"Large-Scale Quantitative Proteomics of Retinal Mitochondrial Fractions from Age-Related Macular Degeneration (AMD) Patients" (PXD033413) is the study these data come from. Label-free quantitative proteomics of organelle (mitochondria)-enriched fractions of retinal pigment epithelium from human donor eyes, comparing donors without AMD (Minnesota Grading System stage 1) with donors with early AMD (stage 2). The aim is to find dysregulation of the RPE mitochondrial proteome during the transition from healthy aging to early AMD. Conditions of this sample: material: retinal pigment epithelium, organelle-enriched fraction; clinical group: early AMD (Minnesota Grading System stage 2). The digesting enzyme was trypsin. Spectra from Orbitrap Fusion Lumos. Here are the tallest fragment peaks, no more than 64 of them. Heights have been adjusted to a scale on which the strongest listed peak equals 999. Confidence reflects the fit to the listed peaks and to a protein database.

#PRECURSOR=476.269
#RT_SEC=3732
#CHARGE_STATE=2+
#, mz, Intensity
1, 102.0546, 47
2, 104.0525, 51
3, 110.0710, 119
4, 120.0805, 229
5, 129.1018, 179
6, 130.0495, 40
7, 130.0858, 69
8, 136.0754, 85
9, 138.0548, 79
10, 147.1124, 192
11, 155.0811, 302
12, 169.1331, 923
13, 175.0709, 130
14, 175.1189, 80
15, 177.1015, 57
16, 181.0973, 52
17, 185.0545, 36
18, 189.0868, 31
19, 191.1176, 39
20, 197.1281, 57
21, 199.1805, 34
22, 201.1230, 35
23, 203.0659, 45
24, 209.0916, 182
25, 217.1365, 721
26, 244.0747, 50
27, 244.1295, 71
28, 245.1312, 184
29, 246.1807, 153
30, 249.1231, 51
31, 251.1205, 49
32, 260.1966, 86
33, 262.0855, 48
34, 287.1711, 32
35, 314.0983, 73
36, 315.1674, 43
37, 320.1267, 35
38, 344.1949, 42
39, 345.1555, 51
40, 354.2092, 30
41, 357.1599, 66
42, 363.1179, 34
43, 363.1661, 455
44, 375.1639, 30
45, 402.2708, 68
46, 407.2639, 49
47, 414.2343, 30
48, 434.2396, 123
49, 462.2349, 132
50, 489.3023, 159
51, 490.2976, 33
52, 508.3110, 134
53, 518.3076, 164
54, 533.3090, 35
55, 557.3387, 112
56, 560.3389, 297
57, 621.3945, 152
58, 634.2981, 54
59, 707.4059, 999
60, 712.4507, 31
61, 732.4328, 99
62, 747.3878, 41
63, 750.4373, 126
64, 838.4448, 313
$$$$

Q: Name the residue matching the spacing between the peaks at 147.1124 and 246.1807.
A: The two peaks differ by 99.0683; this matches valine (V), residue mass 99.0684.

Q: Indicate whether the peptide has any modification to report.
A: No, nothing to report.

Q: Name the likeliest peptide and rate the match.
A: LMFASGVVK
Assignment confidence: confident, 99%

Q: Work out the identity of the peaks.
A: y1 (147.11) | y2 (246.18) | y4 (402.27) | y5 (489.30) | y6 (560.34) | y7 (707.41) | y7++ (354.21) | y8 (838.44) | b2 (245.13) | y1-H2O (129.10) | y1-NH3 (130.09) | a2 (217.14) | internal-SGV (244.13) | internal-ASGV (315.17) | internal-FASG (363.17) | imm M (104.05) | imm F (120.08)
Probable second peptide in the scan: DSEITFIK, charge 2, m/z 476.75; its peaks: b2 (203.07) | y2 (260.20) | y3 (407.26) | y4 (508.31) | y5 (621.39) | y6 (750.44)